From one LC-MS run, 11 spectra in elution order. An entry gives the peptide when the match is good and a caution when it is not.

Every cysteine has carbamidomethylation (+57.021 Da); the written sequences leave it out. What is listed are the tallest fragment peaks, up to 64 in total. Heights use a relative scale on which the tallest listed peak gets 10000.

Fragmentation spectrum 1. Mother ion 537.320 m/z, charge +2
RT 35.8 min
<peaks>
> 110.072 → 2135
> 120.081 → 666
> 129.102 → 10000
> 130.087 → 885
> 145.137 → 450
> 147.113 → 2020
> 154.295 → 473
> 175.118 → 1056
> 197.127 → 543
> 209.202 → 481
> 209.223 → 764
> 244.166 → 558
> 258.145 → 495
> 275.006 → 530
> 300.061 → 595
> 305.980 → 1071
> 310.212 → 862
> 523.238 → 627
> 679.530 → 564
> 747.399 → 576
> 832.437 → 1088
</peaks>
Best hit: no peptide assigned

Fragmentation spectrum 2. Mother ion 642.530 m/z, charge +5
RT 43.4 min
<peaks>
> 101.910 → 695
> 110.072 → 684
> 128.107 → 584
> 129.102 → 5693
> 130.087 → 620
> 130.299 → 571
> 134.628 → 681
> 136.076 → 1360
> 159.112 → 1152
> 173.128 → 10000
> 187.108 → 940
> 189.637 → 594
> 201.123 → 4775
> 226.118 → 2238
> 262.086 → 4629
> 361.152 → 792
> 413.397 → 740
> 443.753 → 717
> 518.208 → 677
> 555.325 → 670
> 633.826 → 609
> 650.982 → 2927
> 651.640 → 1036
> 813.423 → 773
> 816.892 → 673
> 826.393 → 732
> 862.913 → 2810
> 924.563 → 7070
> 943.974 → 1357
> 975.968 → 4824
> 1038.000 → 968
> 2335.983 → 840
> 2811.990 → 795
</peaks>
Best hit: unidentified

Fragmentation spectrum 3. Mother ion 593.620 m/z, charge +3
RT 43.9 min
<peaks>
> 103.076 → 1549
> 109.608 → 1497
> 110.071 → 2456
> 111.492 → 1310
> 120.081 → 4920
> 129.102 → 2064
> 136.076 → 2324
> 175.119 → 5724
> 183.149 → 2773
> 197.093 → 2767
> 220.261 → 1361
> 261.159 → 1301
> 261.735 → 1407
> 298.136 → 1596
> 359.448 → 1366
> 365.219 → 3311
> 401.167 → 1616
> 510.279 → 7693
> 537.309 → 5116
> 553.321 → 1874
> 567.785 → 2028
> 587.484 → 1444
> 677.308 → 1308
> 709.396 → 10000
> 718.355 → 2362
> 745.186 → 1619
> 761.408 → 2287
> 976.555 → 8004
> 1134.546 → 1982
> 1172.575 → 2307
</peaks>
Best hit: no peptide assigned

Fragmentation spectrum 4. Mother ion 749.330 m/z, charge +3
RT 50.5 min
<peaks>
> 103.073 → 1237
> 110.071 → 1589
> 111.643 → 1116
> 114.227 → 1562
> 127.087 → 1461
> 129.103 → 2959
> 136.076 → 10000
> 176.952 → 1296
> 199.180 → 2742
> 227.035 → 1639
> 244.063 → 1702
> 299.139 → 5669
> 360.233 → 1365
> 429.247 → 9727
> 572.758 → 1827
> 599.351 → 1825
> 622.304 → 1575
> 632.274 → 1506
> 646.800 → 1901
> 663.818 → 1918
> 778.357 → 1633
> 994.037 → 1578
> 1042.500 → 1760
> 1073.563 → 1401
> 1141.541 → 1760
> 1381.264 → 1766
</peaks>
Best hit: unidentified

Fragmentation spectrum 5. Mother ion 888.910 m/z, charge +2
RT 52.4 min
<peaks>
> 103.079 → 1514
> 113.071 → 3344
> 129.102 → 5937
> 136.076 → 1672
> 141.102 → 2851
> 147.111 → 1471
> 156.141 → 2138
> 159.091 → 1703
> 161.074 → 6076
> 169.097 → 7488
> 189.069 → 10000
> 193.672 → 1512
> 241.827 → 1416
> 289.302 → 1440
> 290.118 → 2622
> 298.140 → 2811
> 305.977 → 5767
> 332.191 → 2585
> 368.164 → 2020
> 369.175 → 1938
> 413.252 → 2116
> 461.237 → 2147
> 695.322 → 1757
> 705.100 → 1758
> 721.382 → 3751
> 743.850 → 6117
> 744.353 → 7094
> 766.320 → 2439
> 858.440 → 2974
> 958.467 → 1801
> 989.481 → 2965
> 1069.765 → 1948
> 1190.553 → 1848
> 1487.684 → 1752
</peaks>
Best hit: none found

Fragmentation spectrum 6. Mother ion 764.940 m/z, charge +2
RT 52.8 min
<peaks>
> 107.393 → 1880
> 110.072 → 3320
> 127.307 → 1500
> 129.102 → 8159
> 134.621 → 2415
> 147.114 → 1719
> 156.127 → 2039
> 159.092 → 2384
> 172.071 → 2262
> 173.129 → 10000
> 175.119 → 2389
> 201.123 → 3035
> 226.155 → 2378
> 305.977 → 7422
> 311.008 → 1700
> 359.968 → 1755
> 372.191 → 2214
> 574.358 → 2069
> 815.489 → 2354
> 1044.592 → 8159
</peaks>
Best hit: SIGNLTQLQTLNVK
Confidence: 90%
Calculated monoisotopic mass: 1527.8621 Da
Source protein: E3 ubiquitin-protein ligase LRSAM1 (LRSAM1, Q6UWE0)
Annotated peaks: {"129.102": "y1-18", "147.114": "y1", "172.071": "int(GN)", "173.129": "a2", "201.123": "b2", "372.191": "b4", "574.358": "y5", "815.489": "y7", "1044.592": "y9"}

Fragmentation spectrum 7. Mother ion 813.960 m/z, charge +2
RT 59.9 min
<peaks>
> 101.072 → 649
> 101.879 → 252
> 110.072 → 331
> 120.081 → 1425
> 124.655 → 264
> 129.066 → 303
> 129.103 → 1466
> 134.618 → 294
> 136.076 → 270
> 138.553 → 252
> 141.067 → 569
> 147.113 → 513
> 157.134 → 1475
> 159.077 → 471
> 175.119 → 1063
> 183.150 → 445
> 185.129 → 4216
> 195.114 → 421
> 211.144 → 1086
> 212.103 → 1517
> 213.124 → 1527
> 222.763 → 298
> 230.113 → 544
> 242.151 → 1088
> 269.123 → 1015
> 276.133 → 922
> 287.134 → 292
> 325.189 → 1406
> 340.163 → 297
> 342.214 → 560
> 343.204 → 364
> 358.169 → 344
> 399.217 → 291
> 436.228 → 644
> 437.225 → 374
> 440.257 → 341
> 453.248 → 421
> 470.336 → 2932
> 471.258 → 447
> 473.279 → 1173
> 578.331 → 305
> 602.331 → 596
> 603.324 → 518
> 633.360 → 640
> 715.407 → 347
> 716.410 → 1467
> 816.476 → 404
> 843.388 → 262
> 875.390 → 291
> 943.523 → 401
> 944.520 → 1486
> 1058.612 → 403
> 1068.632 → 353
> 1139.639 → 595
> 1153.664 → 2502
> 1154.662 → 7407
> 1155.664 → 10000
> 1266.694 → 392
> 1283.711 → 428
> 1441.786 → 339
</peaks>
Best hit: AASGALRNLAVDARNK
Confidence: 75%
Annotated peaks: {"129.103": "y1-18", "147.113": "y1", "212.103": "b3-18", "230.113": "b3", "269.123": "b4-18", "287.134": "b4", "340.163": "b5-18", "358.169": "b5", "453.248": "b6-18", "471.258": "b6", "603.324": "y5", "1139.639": "b12"}

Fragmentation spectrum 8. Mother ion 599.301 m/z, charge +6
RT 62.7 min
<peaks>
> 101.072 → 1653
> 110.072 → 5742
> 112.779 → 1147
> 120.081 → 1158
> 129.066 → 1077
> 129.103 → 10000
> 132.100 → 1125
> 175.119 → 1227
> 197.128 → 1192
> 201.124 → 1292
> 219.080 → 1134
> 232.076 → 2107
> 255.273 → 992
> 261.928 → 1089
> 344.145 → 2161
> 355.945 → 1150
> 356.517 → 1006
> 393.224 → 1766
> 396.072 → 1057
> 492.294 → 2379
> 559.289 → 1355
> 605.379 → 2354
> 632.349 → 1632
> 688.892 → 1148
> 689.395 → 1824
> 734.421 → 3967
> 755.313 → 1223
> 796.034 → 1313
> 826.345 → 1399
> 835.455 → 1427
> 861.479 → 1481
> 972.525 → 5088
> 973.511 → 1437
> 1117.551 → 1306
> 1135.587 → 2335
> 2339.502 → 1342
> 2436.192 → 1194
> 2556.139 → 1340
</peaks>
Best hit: ACVVHGSDLKDMTSEQLDDILKYHTEIVFAR
Confidence: 90%
Calculated monoisotopic mass: 3589.7545 Da
Source protein: Sodium/potassium-transporting ATPase subunit alpha-1 (ATP1A1, P05023)
Annotated peaks: {"101.072": "Q immonium", "110.072": "H immonium", "120.081": "F immonium", "175.119": "y1", "232.076": "b2", "344.145": "int(LDD)", "356.517": "b10^3+", "393.224": "y3", "492.294": "y4", "559.289": "y9-18^2+", "605.379": "y5", "632.349": "y10^2+", "688.892": "y11^2+", "689.395": "y11^2+ isotope", "734.421": "y6", "826.345": "b8", "835.455": "y7", "972.525": "y8", "1135.587": "y9"}

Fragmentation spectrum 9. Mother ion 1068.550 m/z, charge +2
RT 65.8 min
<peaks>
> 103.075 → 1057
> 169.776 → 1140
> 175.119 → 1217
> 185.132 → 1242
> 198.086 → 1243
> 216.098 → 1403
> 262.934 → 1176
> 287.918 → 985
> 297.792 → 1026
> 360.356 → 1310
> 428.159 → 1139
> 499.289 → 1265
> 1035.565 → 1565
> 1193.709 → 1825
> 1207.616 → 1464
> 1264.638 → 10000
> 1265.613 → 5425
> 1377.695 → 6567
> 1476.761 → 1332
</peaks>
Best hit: unassigned

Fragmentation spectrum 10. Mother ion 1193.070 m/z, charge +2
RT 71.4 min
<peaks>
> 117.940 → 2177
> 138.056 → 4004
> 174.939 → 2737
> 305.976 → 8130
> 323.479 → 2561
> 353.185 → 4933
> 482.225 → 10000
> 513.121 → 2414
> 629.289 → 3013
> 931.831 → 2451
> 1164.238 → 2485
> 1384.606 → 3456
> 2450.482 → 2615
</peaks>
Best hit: [-17.0265]-QLQEFSTAIEEYNCALTEKK
Confidence: 60%
Annotated peaks: {"353.185": "b3", "482.225": "b4", "629.289": "b5"}

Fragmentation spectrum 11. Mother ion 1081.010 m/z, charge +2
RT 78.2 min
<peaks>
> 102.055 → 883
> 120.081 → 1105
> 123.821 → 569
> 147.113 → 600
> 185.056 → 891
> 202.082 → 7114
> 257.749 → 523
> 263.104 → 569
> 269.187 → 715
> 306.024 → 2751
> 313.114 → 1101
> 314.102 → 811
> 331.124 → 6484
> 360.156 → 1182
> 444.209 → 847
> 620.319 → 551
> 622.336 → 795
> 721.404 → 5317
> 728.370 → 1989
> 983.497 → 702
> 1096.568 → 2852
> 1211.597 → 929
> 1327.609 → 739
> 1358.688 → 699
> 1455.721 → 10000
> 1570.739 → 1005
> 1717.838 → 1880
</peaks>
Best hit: NSELFDPFDLFDVRDFGK
Confidence: 90%
Calculated monoisotopic mass: 2160.0164 Da
Source protein: Guanine nucleotide exchange factor VAV2 (VAV2, P52735)
Annotated peaks: {"102.055": "E immonium", "120.081": "F immonium", "147.113": "y1", "185.056": "b2-17", "202.082": "b2", "263.104": "int(FD)", "313.114": "b3-18", "314.102": "b3-17", "331.124": "b3", "360.156": "int(FDP)", "444.209": "b4", "622.336": "y5", "721.404": "y6", "728.370": "y12^2+", "983.497": "y8", "1096.568": "y9", "1211.597": "y10", "1358.688": "y11", "1455.721": "y12", "1570.739": "y13", "1717.838": "y14"}

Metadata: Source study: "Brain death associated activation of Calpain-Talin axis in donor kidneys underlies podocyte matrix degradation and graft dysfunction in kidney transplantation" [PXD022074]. Sample: Homo sapiens. Sample details: run type: fraction series; material: kidney cortex biopsy, pooled; fraction: gel slice 08. Protease for the digest: trypsin. Recorded on Q Exactive HF.